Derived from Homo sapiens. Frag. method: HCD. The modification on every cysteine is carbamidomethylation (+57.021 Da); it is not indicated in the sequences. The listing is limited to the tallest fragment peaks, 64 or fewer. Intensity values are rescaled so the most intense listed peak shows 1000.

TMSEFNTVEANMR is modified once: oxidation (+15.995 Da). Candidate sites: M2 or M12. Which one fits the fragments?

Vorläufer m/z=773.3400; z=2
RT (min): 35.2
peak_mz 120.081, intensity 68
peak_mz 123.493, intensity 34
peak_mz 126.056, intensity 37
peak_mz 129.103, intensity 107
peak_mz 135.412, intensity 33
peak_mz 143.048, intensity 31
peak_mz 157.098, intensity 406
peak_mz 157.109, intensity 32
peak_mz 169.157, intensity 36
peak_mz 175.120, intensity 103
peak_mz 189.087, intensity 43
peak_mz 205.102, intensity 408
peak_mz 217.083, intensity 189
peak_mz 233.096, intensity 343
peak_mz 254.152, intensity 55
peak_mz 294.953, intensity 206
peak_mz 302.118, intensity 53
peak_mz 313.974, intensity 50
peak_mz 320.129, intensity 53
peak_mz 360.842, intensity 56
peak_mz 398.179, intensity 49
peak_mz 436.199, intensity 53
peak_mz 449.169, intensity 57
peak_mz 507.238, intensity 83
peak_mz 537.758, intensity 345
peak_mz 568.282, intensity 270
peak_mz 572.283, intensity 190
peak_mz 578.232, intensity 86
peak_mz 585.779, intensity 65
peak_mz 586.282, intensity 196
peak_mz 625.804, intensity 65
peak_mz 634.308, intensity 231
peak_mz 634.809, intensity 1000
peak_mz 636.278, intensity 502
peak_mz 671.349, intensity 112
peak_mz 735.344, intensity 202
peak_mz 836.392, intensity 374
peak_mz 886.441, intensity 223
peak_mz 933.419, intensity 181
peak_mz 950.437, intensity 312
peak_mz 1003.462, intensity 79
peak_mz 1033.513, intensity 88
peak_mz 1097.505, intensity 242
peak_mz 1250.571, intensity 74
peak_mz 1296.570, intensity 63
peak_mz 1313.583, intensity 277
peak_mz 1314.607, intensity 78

Localization to M12 is in line with b2 at 233.096, y5 at 636.278 and y7 at 836.392; localization to M2 is not. It is on M12, making the peptide TMSEFNTVEANM[Oxidation]R.

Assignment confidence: 99%
Explained peaks:
mz,ion
120.08,F immonium
157.11,y1-18
175.12,y1
189.09,internal-SE-28
205.10,a2
217.08,internal-SE
233.10,b2
302.12,b3-18
320.13,b3
436.20,y3
449.17,b4
507.24,y4
572.28,y5-64
578.23,b5-18
636.28,y5
671.35,y6-64
735.34,y6
836.39,y7
886.44,y8-64
933.42,y8-17
950.44,y8
1033.51,y9-64
1097.51,y9
1296.57,y11-17
1313.58,y11